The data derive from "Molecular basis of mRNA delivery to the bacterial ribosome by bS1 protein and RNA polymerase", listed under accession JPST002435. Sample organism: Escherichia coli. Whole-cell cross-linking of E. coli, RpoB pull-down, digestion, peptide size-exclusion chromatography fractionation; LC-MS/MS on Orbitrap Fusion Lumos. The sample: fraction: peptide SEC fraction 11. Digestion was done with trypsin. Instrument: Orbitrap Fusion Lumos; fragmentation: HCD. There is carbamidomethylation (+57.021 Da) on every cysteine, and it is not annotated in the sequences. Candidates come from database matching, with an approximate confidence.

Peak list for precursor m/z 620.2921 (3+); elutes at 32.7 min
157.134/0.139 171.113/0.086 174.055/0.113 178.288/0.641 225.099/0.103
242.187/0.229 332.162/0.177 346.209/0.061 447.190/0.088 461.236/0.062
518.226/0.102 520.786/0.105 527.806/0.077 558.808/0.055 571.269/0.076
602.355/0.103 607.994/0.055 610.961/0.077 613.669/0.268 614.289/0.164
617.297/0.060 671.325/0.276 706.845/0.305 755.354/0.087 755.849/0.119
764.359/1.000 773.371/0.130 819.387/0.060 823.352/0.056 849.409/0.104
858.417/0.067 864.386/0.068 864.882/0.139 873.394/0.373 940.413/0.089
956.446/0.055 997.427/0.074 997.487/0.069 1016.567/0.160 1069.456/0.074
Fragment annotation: 346.209 y3, 461.236 y4, 819.387 y7, 956.446 y8, 571.269 y10 2+, 671.325 y12 2+, 706.845 y13 2+, 764.359 y14 2+, 873.394 y15 2+, 332.162 b2, 447.190 b3, 518.226 b4, 617.297 b5, 755.354 y14-H2O 2+, 755.849 y14-NH3 2+, 864.386 y15-H2O 2+, 864.882 y15-NH3 2+, 614.289 parent-H2O 3+, 171.113 internal AV
Best hit: LW(+31.99)DAVTGQHDKDDQAK [90%]
Monoisotopic mass: 1857.8493 Da; Error: +2.8 ppm; Share of listed intensity explained: 55%; Bond coverage: 10 of 15; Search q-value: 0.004; Protein: Potassium binding protein Kbp (kbp, P0ADE6); Protein positions: 14-29; Protein's organism: Escherichia coli; Measured neutral mass: 1857.854 Da; Residues whose order the peaks leave open: G7-Q8, D10-D12, Q14-K16